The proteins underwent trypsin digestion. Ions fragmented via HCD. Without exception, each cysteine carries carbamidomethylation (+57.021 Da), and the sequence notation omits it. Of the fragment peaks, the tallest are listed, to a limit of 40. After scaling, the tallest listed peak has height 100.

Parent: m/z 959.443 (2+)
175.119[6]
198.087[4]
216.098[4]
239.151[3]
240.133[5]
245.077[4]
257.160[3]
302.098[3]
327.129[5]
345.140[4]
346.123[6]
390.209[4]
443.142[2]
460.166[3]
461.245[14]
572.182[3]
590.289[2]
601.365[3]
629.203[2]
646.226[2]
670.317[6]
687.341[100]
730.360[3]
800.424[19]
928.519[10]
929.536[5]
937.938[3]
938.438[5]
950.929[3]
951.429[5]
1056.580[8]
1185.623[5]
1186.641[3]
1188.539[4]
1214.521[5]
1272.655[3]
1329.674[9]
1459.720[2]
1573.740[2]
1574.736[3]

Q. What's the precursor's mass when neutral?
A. Evaluating 2 × (m/z − 1.00728) gives 1916.871 Da.

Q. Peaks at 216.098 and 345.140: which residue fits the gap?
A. The spacing of 129.042 matches glutamate (E), whose residue mass is 129.043.

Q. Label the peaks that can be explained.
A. 175.119 is y1, 198.087 is b2-H2O, 216.098 is b2, 245.077 is internal ED, 257.160 is internal QK, 302.098 is internal DEG, 327.129 is b3-H2O, 345.140 is b3, 346.123 is internal TED, 390.209 is y3, 460.166 is b4, 461.245 is y4, 590.289 is y5, 646.226 is b6, 670.317 is y6-NH3, 687.341 is y6, 800.424 is y7, 928.519 is y8, 950.929 is precursor-NH3++, 951.429 is precursor-NH3++ M+1, 1056.580 is y9, 1185.623 is y10, 1214.521 is b11-NH3, 1272.655 is y11, 1329.674 is y12, 1573.740 is y14, 1574.736 is y14 M+1

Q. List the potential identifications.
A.
1. (+43.01)-ATEDEGSEQKIPEATNR (prob. 99%)

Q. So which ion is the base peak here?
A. It is y6 at m/z 687.341: the last 6 residues (PEATNR), charge 1+.

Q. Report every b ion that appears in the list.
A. b2, b3, b4 and b6.

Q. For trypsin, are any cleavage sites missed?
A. 1, on the C-terminal side of K10.